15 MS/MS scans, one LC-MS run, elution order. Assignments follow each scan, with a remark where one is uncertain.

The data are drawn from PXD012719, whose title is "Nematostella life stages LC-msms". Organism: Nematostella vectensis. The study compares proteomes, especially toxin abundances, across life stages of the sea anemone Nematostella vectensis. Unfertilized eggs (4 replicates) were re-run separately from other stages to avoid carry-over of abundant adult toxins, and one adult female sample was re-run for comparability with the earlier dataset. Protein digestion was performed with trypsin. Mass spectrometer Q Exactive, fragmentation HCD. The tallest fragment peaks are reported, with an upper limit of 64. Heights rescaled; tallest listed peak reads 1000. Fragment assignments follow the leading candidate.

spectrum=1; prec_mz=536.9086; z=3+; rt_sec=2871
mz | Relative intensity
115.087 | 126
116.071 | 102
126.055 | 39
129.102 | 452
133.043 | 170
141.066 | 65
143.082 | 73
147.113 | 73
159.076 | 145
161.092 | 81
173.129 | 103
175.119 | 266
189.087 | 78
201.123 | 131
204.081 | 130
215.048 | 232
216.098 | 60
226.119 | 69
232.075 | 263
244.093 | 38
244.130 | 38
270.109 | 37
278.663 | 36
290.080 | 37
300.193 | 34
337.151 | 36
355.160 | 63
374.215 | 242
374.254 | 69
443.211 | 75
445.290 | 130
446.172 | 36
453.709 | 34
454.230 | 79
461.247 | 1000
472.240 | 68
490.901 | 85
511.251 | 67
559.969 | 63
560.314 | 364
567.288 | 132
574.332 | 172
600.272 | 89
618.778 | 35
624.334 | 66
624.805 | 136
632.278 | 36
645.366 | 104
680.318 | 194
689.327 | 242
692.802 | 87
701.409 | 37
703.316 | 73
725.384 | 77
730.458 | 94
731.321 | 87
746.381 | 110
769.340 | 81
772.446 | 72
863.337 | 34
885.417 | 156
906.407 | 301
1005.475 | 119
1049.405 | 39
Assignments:
175.119	y1+
374.215	y4+
461.247	y5+
560.314	y6+
746.381	y7+
906.407	y8+
453.709	y8++
1005.475	y9+
567.288	y10++
624.805	y11++
689.327	y12++
769.340	y13++
232.075	b2+
703.316	b6+
863.337	b7+
1049.405	b8+
680.318	y12-H2O++
204.081	a2+
115.087	internal AA-CO
143.082	internal AA
216.098	internal SGA
244.130	internal DK
290.080	internal C[Carbamidomethyl]E
446.172	internal VC[Carbamidomethyl]E[Carbamidomethyl]
472.240	internal EDKV
133.043	C(cam) immonium
First choice: AC[Carbamidomethyl]EDKVC[Carbamidomethyl]E[Carbamidomethyl]VSGAAR
How sure: probable, 90%

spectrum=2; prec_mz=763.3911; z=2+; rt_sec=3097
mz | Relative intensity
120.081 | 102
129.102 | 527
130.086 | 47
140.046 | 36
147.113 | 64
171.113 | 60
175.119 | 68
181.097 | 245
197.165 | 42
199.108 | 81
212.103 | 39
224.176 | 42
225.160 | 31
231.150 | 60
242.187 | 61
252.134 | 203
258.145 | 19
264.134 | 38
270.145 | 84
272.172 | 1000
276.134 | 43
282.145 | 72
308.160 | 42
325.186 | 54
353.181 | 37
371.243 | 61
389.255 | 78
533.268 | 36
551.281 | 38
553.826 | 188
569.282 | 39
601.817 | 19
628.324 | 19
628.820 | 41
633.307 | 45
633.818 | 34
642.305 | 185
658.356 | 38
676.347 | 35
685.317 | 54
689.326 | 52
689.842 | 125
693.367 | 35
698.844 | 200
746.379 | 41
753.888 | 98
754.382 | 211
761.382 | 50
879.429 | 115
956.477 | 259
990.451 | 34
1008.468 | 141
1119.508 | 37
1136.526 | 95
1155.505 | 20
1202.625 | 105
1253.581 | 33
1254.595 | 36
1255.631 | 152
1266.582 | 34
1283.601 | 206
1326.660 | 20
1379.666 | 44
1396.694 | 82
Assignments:
147.113	y1+
693.367	y5+
879.429	y7+
1008.468	y8+
1136.526	y9+
1283.601	y10+
642.305	y10++
1396.694	y11+
698.844	y11++
242.187	b2+
389.255	b3+
761.382	b6+
689.842	b11++
129.102	y1-H2O+
130.086	y1-NH3+
258.145	y2-H2O+
676.347	y5-NH3+
990.451	y8-H2O+
1119.508	y9-NH3+
1266.582	y10-NH3+
633.307	y10-H2O++
1379.666	y11-NH3+
224.176	b2-H2O+
225.160	b2-NH3+
371.243	b3-H2O+
753.888	precursor-H2O++
754.382	precursor-NH3++
120.081	F immonium
First choice: KLFQEDANRFEK picked at isotope +1
How sure: secure, 99%

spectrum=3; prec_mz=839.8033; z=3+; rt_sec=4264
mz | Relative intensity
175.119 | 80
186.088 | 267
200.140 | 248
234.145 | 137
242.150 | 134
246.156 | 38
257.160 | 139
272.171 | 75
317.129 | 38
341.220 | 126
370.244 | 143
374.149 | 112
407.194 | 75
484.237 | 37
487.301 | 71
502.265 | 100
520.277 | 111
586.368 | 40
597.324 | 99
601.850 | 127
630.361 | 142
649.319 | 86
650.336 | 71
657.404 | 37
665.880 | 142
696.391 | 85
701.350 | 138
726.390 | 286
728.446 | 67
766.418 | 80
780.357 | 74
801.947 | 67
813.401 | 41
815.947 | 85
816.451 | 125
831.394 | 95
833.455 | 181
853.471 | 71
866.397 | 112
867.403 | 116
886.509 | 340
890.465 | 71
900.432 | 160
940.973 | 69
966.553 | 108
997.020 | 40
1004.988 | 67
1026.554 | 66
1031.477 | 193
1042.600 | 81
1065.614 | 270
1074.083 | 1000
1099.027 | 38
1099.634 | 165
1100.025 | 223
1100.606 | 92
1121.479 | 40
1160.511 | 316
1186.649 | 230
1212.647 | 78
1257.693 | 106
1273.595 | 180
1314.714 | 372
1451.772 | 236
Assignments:
175.119	y1+
246.156	y2+
487.301	y4+
586.368	y5+
657.404	y6+
728.446	y7+
886.509	y9+
1042.600	y11+
1099.634	y12+
1186.649	y13+
1257.693	y14+
1314.714	y15+
1451.772	y16+
726.390	y16++
1074.083	y23++
242.150	b3+
370.244	b4+
853.471	b9+
966.553	b10+
1065.614	b11+
601.850	b12++
630.361	b13++
665.880	b14++
766.418	b17++
815.947	b18++
833.455	precursor-H2O+++
200.140	internal AK
257.160	internal GAK
341.220	internal VQI
484.237	internal PGETV
597.324	internal PGETVL
816.451	b18++ iso1
First choice: LGAKPGETVLVHGASGGVGTAAVQIAR picked at isotope +1
How sure: secure, 99%

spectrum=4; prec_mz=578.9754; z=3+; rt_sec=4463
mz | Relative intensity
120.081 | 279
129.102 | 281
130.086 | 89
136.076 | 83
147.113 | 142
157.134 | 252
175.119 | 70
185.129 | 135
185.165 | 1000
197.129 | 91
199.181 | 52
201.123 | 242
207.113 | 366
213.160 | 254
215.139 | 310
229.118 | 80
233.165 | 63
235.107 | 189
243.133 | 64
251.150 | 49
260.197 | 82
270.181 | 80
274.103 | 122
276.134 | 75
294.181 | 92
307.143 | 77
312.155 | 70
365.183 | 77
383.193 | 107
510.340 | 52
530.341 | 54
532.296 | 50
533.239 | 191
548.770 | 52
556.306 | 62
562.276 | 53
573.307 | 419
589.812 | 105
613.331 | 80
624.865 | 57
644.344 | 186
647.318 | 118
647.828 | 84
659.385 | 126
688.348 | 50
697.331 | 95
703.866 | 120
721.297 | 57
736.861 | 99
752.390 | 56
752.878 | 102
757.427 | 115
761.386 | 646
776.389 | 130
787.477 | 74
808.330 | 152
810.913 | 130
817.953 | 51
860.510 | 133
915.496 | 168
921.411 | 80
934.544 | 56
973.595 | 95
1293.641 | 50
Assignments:
147.113	y1+
530.341	y4+
659.385	y5+
787.477	y6+
934.544	y7+
532.296	y8++
589.812	y9++
1293.641	y10+
647.318	y10++
703.866	y11++
761.386	y12++
810.913	y13++
213.160	b2+
129.102	y1-H2O+
130.086	y1-NH3+
185.165	a2+
120.081	F immonium
First choice: LVDIDDEFKENLRK picked at isotope +1
How sure: secure, 99%

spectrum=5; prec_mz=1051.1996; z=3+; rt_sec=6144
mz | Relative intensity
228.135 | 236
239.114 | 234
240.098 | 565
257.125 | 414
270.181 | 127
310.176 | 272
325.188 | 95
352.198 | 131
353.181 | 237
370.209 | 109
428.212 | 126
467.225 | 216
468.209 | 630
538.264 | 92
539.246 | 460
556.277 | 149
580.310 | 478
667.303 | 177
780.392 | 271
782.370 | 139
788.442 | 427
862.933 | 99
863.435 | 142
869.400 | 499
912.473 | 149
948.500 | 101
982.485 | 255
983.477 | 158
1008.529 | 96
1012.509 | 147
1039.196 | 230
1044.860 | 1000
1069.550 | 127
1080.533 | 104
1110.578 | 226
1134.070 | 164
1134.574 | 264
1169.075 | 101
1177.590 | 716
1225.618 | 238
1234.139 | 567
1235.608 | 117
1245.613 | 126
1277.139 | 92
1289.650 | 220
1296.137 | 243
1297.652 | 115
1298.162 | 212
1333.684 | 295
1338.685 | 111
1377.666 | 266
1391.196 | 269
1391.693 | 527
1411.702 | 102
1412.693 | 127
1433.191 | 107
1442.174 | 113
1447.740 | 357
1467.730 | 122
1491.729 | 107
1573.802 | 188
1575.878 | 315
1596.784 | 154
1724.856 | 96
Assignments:
310.176	y2+
580.310	y5+
782.370	y7+
869.400	y8+
982.485	y9+
1110.578	y10+
1225.618	y11+
1338.685	y12+
1467.730	y13+
1596.784	y14+
1724.856	y15+
862.933	y15++
912.473	y16++
1069.550	y19++
1134.070	y20++
1177.590	y21++
1234.139	y22++
1298.162	y23++
1333.684	y24++
1391.196	y25++
1447.740	y26++
257.125	b2+
370.209	b3+
556.277	b5+
1169.075	y21-NH3++
1289.650	y23-NH3++
239.114	b2-H2O+
240.098	b2-NH3+
352.198	b3-H2O+
353.181	b3-NH3+
467.225	b4-H2O+
468.209	b4-NH3+
538.264	b5-H2O+
539.246	b5-NH3+
667.303	b6-NH3+
780.392	b7-NH3+
1012.509	b18-NH3++
1277.139	b23-H2O++
1412.693	b26-NH3++
1044.860	precursor-H2O+++
428.212	internal QLDA
863.435	y15++ iso1
1134.574	y20++ iso1
1391.693	y25++ iso1
First choice: QQLDAQLSENTVVKEELDKISSDGNVYK picked at isotope +1
How sure: secure, 99%

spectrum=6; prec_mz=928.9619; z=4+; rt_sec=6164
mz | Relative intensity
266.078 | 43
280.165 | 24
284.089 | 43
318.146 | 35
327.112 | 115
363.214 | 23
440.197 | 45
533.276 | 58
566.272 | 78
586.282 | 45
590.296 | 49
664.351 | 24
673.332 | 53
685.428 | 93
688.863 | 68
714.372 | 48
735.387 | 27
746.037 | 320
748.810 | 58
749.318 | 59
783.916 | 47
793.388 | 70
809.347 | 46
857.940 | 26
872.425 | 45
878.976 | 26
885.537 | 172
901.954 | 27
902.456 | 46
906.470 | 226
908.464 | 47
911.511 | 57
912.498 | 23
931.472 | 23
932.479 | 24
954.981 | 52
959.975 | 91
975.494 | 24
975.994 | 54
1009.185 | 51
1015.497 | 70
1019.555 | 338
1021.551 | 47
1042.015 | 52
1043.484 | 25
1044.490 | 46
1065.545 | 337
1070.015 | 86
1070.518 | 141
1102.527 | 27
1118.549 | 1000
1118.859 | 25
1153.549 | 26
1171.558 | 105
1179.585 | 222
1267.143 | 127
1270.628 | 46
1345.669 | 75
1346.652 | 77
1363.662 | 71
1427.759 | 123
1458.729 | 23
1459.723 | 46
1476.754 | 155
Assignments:
1065.545	y10+
533.276	y10++
1427.759	y13+
714.372	y13++
857.940	y16++
931.472	y17++
959.975	y18++
1070.015	y20++
1118.549	y21++
746.037	y21+++
1267.143	y24++
664.351	b6+
793.388	b7+
906.470	b8+
1019.555	b9+
1179.585	b10+
590.296	b10++
1363.662	b12+
1476.754	b13+
1345.669	b12-H2O+
1346.652	b12-NH3+
673.332	b12-H2O++
1458.729	b13-H2O+
1459.723	b13-NH3+
318.146	internal PGY
363.214	internal PHK
1070.518	y20++ iso1
First choice: KGPFAYEIIC[Carbamidomethyl]PSIPGYGFSEAPHKPGFNVYAAAR picked at isotope +1
How sure: probable, 90%

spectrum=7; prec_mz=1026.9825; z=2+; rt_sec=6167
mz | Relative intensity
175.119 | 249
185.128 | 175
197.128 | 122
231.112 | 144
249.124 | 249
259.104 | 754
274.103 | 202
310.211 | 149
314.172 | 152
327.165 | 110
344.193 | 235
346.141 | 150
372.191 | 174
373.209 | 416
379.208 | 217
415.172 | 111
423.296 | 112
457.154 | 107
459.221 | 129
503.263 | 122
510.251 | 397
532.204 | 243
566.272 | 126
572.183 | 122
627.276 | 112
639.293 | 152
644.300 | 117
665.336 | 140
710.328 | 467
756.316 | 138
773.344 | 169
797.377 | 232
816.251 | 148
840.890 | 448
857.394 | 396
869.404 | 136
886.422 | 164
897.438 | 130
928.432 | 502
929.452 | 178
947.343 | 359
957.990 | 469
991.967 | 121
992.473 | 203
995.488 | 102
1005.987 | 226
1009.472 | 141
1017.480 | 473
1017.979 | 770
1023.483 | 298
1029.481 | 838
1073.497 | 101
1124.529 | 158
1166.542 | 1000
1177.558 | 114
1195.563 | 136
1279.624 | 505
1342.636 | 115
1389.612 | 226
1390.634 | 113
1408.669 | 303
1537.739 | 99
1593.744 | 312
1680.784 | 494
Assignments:
175.119	y1+
379.208	y3+
510.251	y4+
639.293	y5+
710.328	y6+
857.394	y7+
928.432	y8+
1029.481	y9+
1166.542	y10+
1279.624	y11+
1408.669	y12+
1593.744	y14+
797.377	y14++
1680.784	y15+
840.890	y15++
897.438	y16++
259.104	b3+
372.191	b4+
459.221	b5+
644.300	b7+
773.344	b8+
886.422	b9+
1023.483	b10+
1124.529	b11+
1195.563	b12+
1342.636	b13+
627.276	b7-NH3+
756.316	b8-NH3+
869.404	b9-NH3+
1177.558	b12-H2O+
231.112	a3+
344.193	a4+
995.488	a10+
1017.480	precursor-H2O++
1017.979	precursor-NH3++
First choice: SGNISGQELHTAFAEMGFR picked at isotope +1
How sure: secure, 99%

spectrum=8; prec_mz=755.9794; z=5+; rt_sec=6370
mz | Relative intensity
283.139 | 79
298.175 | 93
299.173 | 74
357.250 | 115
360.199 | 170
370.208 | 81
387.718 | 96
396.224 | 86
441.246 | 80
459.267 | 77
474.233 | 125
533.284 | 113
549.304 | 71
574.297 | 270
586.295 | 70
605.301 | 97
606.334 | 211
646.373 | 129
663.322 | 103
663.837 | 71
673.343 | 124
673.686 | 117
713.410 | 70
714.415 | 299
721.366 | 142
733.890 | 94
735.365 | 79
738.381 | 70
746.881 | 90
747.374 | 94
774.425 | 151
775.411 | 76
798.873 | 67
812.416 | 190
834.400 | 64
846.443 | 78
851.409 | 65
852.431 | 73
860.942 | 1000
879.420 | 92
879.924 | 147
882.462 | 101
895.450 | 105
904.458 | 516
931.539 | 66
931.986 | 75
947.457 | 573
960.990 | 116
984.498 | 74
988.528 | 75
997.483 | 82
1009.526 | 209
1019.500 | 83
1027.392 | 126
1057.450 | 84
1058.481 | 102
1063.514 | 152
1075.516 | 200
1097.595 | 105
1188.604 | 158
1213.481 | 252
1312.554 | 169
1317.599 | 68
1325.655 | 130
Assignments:
360.199	y3+
459.267	y4+
606.334	y5+
721.366	y6+
947.457	y8+
474.233	y8++
1075.516	y9+
1188.604	y10+
1325.655	y11+
812.416	y14++
860.942	y15++
574.297	y15+++
904.458	y16++
1009.526	y18++
370.208	b4+
441.246	b5+
879.420	b17++
1058.481	y9-NH3+
586.295	y10-NH3++
852.431	y15-NH3++
895.450	y16-H2O++
283.139	internal PGQ
298.175	internal PLS
299.173	internal GIQ
396.224	internal PGQI
533.284	internal PGQIH
879.924	b17++ iso1
First choice: AGIQAFLSMQHDKGDGTPLSPGQIHIQPEDFVGQR picked at isotope +1
How sure: probable, 90%

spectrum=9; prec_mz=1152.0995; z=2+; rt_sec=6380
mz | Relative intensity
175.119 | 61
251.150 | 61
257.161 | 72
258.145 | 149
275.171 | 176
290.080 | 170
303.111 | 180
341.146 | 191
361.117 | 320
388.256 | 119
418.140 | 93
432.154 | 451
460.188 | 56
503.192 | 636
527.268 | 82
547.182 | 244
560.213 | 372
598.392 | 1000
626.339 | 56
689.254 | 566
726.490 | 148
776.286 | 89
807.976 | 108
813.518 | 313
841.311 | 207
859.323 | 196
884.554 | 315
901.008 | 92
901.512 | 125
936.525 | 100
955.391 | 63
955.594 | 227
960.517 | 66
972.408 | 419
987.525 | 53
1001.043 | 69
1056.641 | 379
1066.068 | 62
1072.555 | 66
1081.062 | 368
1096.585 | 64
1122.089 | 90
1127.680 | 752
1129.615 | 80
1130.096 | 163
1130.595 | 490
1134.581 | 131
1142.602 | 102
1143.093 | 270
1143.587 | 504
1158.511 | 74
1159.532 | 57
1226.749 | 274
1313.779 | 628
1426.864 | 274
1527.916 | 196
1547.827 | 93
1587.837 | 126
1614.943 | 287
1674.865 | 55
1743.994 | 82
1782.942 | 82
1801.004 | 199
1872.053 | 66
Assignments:
275.171	y2+
388.256	y3+
598.392	y5+
726.490	y6+
813.518	y7+
884.554	y8+
955.594	y9+
1056.641	y10+
1127.680	y11+
1226.749	y12+
1313.779	y13+
1426.864	y14+
1527.916	y15+
1614.943	y16+
807.976	y16++
1743.994	y17+
1801.004	y18+
901.008	y18++
1872.053	y19+
936.525	y19++
1001.043	y20++
1081.062	y21++
303.111	b2+
432.154	b3+
503.192	b4+
560.213	b5+
689.254	b6+
776.286	b7+
257.161	y2-H2O+
258.145	y2-NH3+
1072.555	y21-NH3++
859.323	b8-H2O+
972.408	b9-H2O+
1158.511	b11-H2O+
1143.093	precursor-H2O++
1143.587	precursor-NH3++
290.080	internal C[Carbamidomethyl]E
361.117	internal C[Carbamidomethyl]EA
418.140	internal C[Carbamidomethyl]EAG
901.512	y18++ iso1
First choice: [Carbamyl]-VC[Carbamidomethyl]EAGESTLSVATAASKPLIQK
How sure: probable, 90%

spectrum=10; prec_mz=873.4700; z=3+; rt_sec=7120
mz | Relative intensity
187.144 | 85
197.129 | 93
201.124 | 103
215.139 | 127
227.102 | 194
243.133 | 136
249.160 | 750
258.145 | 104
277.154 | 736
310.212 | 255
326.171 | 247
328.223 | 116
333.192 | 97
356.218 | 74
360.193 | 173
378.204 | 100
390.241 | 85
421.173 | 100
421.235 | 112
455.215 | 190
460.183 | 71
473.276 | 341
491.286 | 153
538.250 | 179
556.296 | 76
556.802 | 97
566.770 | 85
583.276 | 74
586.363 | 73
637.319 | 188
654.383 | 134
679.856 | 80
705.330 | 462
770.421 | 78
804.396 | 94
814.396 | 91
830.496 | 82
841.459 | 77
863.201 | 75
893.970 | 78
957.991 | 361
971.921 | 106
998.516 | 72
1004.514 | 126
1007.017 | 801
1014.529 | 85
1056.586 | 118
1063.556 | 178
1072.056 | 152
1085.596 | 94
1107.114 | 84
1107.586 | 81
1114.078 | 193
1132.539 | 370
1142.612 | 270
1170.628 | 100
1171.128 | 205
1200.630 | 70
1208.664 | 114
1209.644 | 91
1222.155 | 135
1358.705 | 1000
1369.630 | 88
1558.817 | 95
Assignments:
705.330	y6+
804.396	y7+
1004.514	y9+
1358.705	y12+
679.856	y12++
1558.817	y14+
893.970	y16++
1007.017	y18++
1063.556	y19++
1114.078	y20++
1170.628	y21++
277.154	b2+
390.241	b3+
491.286	b4+
473.276	b4-H2O+
586.363	b5-H2O+
841.459	b15-H2O++
249.160	a2+
187.144	internal IT-CO
197.129	internal VP
201.124	internal TV
215.139	internal IT
227.102	internal PE
258.145	internal KE
310.212	internal LVP
326.171	internal PEV
328.223	internal ITL
360.193	internal YIT-H2O
378.204	internal YIT
455.215	internal PEVE
654.383	internal PKESLV
1171.128	y21++ iso1
First choice: IYITLPEVETVPKESLVPNFGDR picked at isotope +2
How sure: probable, 90%

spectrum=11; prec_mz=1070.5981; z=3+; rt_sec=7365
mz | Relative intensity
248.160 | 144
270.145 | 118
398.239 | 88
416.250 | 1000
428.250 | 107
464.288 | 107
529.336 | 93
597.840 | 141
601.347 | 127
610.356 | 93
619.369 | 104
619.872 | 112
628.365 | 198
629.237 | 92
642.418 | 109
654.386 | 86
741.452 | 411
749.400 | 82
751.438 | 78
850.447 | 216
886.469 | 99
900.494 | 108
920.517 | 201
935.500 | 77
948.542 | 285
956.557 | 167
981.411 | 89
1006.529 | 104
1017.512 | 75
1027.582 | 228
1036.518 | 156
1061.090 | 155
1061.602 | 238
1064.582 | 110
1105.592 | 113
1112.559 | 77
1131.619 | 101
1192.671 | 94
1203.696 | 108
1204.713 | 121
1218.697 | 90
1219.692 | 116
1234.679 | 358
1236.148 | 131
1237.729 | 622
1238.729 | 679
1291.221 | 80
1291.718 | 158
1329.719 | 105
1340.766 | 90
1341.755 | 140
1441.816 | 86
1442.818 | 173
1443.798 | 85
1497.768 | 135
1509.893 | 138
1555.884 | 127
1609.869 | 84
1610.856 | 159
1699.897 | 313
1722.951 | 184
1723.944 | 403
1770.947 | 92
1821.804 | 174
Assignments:
464.288	y4+
601.347	y5+
948.542	y8+
1192.671	y10+
1329.719	y11+
1442.818	y12+
1699.897	y14+
850.447	y14++
1770.947	y15+
1234.679	y22++
1291.221	y23++
428.250	b4+
628.365	b6+
741.452	b7+
1509.893	b15+
610.356	b6-H2O+
597.840	b12-H2O++
654.386	b13-H2O++
1064.582	precursor-NH3+++
1291.718	y23++ iso1
First choice: KGELSILPSSVTLLAPC[Carbamidomethyl]LHMLPHLHFGLK picked at isotope +1
How sure: probable, 90%

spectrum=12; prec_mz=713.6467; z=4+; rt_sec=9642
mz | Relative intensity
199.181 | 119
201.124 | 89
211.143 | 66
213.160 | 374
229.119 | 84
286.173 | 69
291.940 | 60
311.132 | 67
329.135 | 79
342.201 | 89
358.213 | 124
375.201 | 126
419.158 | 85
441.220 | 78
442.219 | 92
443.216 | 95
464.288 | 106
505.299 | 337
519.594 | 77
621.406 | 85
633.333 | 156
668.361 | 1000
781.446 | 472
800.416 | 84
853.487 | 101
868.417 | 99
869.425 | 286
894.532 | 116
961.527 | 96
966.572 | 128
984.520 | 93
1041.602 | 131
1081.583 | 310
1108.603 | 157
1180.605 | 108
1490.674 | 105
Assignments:
505.299	y5+
668.361	y6+
781.446	y7+
894.532	y8+
1041.602	y9+
213.160	b2+
800.416	b7+
201.124	internal VE-CO
211.143	internal LP
229.119	internal VE
342.201	internal LVE
358.213	internal PIF
First choice: VLVEDIMTQAEEKLPIFILYGSTIK picked at isotope +1
How sure: probable, 90%

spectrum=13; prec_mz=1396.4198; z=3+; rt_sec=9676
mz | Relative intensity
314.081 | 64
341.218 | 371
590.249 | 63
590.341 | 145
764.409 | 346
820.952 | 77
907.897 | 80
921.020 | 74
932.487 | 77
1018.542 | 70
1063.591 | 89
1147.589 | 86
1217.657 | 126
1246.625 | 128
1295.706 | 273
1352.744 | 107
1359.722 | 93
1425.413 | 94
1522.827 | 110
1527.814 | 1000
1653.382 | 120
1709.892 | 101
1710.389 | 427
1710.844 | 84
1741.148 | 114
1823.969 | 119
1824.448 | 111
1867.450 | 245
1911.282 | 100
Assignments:
590.341	y4+
1018.542	y8+
1359.722	y11+
1527.814	y13+
764.409	y13++
820.952	y14++
921.020	y16++
1217.657	y21++
1295.706	y23++
1522.827	y27++
1709.892	y30++
341.218	b3+
1823.969	y16-NH3+
1710.389	y30++ iso1
First choice: LNIISNLDC[Carbamidomethyl]VNQVIGVHQLSQSLLPAIVELAEDTKWR picked at isotope +1
How sure: favoured, 65%
Other possibilities: LNIISN[Deamidated]LDC[Carbamidomethyl]VNQVIGVHQLSQSLLPAIVELAEDTKWR (outside chance, 15%); LNIISNLDC[Carbamidomethyl]VN[Deamidated]QVIGVHQLSQSLLPAIVELAEDTKWR (outside chance, 5%)
Deamidation and a 13C precursor both add about 1 Da.

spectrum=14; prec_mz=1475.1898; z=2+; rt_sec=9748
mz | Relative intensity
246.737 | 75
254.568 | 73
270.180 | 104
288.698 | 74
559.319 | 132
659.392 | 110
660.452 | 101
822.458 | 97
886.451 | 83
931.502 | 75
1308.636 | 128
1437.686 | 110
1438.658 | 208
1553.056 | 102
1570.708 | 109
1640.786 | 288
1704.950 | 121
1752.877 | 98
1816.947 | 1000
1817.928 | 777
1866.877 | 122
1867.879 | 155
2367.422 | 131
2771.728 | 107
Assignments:
559.319	y5+
1308.636	y11+
1437.686	y12+
1866.877	y16+
270.180	b3+
1867.879	y16+ iso1
First choice: GVLAC[Carbamidomethyl]LDGYMNIAMEQTEEYVNGQLK picked at isotope +3
How sure: uncertain, 55%

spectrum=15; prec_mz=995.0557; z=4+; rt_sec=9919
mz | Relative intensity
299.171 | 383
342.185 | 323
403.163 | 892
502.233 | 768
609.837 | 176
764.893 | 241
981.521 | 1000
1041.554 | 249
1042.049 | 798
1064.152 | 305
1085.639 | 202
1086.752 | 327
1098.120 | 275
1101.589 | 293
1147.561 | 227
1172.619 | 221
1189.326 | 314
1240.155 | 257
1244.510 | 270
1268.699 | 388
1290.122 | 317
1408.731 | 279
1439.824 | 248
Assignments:
981.521	y8+
1408.731	y11+
1041.554	y16++
1268.699	y20++
299.171	b3+
1439.824	b14+
342.185	internal PIM
1042.049	y16++ iso1
First choice: ANLLNIAPHLATPLPIMLPVYKWWQLPYFWAGIK picked at isotope +2
How sure: uncertain, 60%